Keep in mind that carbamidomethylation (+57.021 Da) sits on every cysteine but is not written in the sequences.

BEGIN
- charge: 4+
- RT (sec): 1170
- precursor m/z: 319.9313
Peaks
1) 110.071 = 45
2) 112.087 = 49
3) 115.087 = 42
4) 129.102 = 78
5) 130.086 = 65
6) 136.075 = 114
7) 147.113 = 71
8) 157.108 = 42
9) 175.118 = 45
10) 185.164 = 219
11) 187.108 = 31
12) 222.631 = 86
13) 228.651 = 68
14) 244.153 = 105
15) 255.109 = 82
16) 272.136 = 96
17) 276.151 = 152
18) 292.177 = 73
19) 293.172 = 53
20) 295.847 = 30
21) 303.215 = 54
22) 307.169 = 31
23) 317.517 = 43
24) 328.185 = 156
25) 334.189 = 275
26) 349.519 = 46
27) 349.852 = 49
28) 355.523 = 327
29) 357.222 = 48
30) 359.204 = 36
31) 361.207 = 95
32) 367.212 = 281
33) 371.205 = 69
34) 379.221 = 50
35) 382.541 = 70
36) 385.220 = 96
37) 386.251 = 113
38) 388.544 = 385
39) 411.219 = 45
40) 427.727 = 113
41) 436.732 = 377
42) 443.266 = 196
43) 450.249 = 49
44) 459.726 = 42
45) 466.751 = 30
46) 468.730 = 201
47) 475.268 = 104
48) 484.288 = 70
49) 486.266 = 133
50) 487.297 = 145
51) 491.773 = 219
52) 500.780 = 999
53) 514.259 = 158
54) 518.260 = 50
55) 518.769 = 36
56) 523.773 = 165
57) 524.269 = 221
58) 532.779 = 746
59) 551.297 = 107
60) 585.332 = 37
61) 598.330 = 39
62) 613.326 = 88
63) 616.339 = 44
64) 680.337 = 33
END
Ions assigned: imm(R-NH3) = 112.09 | y1-H2O = 129.10 | y1-NH3 = 130.09 | y1 = 147.11 | a2 = 185.16 | y4-CH4SO^2 = 244.15 | y4^2 = 276.15 | y2 = 303.22 | b3 = 328.19 | y8^3 = 355.52 | VDR internal = 371.21 | DRL internal = 385.22 | y3-CH4SO = 386.25 | y9^3 = 388.54 | y7-CH4SO^2 = 443.27 | y3 = 450.25 | y7-NH3^2 = 466.75 | y7^2 = 475.27 | b4 = 484.29 | y4-CH4SO = 487.30 | y8-CH4SO^2 = 500.78 | DRLE internal = 514.26 | y8-H2O^2 = 523.77 | y8-NH3^2 = 524.27 | y8^2 = 532.78 | y4 = 551.30 | y5-CH4SO = 616.34 | y5 = 680.34
Proposed peptide: LVDRLETM(ox)RK (confidence 0.99)
Calculated monoisotopic mass: 1275.6969 Da
Matched intensity: 61%
Bond coverage: 9 of 9
Source protein: Rabphilin-3A (Rph3a, P47708)
Protein positions: 75-84
Species: Mus musculus
Measured neutral mass: 1275.696 Da
Residues whose order the peaks leave open: none

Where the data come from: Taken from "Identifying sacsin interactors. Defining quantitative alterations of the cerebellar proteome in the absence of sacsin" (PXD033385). The study's record names Homo sapiens and Mus musculus. The sample: strain: C57BL/6; material: cerebellum; genotype: Sacs knockout; extract: whole tissue lysate (8 M urea); method: Orbitrap Exploris 480. The protease here was trypsin. Note that fragmentation was by HCD.